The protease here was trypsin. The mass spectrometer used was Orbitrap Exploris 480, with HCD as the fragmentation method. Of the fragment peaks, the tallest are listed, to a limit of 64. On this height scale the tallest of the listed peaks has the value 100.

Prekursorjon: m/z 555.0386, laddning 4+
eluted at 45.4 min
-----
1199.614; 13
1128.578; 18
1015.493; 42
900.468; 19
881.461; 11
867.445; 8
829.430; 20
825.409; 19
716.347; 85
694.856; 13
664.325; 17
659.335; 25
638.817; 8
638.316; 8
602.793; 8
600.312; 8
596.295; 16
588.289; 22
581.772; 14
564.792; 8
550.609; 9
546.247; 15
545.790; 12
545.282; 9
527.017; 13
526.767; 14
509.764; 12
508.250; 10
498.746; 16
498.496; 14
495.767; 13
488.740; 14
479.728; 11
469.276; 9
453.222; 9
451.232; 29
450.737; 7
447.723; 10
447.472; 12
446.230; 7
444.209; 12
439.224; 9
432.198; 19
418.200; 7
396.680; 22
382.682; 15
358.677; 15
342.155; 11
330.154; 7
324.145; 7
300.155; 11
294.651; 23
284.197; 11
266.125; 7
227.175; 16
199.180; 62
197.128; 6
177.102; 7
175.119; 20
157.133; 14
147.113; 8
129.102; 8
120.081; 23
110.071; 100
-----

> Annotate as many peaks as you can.
y1 175.119 | y3 451.232 | y4 588.289 | y4(2+) 294.651 | y6 716.347 | y6(2+) 358.677 | y7 829.430 | y8 900.468 | y8(2+) 450.737 | y9 1015.493 | y9(2+) 508.250 | y10 1128.578 | y10(2+) 564.792 | y11 1199.614 | y11(2+) 600.312 | y12(3+) 446.230 | y16(2+) 825.409 | y16(3+) 550.609 | y17(3+) 596.295 | y19(3+) 664.325 | y19(4+) 498.496 | y20(4+) 526.767 | b2 227.175 | b3 284.197 | b9 881.461 | b10(2+) 509.764 | b11(2+) 545.282 | b14(2+) 694.856 | a2 199.180 | int(AGH) 266.125 | int(AID) 300.155 | int(GFH) 342.155 | immonium H 110.071 | immonium F 120.081 | y19(4+) isotope 498.746 | y20(4+) isotope 527.017

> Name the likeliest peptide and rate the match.
LLGFHGQAGHAIDAIGAHFER (near certain, 99%)